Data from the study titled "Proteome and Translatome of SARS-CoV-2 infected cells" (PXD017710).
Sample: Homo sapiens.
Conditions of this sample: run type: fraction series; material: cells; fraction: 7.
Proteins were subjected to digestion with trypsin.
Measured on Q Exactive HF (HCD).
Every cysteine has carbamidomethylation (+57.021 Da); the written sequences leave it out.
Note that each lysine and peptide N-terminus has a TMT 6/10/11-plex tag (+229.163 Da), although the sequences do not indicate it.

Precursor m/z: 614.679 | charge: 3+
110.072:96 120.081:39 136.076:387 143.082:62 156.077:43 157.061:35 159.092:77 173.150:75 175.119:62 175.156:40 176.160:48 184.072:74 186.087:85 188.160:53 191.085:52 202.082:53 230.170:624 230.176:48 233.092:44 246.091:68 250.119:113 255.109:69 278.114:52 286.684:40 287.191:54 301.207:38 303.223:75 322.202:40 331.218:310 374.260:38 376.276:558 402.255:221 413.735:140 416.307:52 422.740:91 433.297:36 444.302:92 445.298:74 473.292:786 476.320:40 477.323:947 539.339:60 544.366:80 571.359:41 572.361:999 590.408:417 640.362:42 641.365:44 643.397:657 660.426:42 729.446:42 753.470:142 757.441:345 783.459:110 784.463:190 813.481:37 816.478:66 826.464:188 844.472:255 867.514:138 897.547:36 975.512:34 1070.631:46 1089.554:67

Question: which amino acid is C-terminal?
Residue: lysine (K).

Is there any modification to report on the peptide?
Nope.

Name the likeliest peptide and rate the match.
TAAVANSMNYLTK
ID confidence: 0.99

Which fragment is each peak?
* 376.276 = y1
* 477.323 = y2
* 590.408 = y3
* 753.470 = y4
* 867.514 = y5
* 331.218 = b1
* 402.255 = b2
* 473.292 = b3
* 572.361 = b4
* 643.397 = b5
* 757.441 = b6
* 844.472 = b7
* 975.512 = b8
* 1089.554 = b9
* 287.191 = y3-NH3²⁺
* 826.464 = b7-H2O
* 303.223 = a1
* 374.260 = a2
* 445.298 = a3
* 544.366 = a4
* 729.446 = a6
* 816.478 = a7
* 143.082 = internal-AA
* 184.072 = internal-NS-H2O
* 186.087 = internal-AN
* 202.082 = internal-NS
* 246.091 = internal-MN
* 250.119 = internal-NY-CO
* 278.114 = internal-NY
* 136.076 = immonium Y
* 230.170 = intact tag

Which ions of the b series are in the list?
b1, b2, b3, b4, b5, b6, b7, b8 and b9.